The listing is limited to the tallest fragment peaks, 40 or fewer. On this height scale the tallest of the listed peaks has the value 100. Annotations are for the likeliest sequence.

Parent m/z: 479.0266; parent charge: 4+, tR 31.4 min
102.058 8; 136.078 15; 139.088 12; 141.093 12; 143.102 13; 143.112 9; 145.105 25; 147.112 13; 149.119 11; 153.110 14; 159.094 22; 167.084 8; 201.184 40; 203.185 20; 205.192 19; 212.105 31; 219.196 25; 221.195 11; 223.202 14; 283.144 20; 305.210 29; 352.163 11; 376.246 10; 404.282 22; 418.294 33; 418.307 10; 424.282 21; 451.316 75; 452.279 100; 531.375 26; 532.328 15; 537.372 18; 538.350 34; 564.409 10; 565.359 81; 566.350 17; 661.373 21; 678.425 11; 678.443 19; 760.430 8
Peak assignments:
305.210	whole tag
424.282	a_1
451.316	y_1
452.279	b_1
537.372	a_2
538.350	y_2
565.359	b_2
678.443	b_3
Top hit: (+304.21)-FLIPNASQAESK(+304.21)
Estimated confidence: 90%
Could also be: nothing close
PTMs: an iTRAQ 8-plex tag on the N-terminus and an iTRAQ 8-plex tag on K12
Chemical formula: C72[13C]14H141N21[15N]2O25
Monoisotopic mass: 1912.0879 Da
Explained intensity: 41%
Backbone bonds with an ion: 5 of 11
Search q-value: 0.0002
Protein: 14-3-3 domain-containing protein (YWHAZ, A0ABI7YZZ8)
Location: 104-115
Species: Felis catus
Precursor neutral mass: 1912.077 Da
Order not shown by the fragments: P4-E10

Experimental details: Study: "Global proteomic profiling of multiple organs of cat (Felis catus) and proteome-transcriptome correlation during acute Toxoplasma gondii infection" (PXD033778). Species of origin: Felis catus. Conditions of this sample: time: 7 days post-infection. Proteolysis: trypsin. Spectrometer: TripleTOF 5600.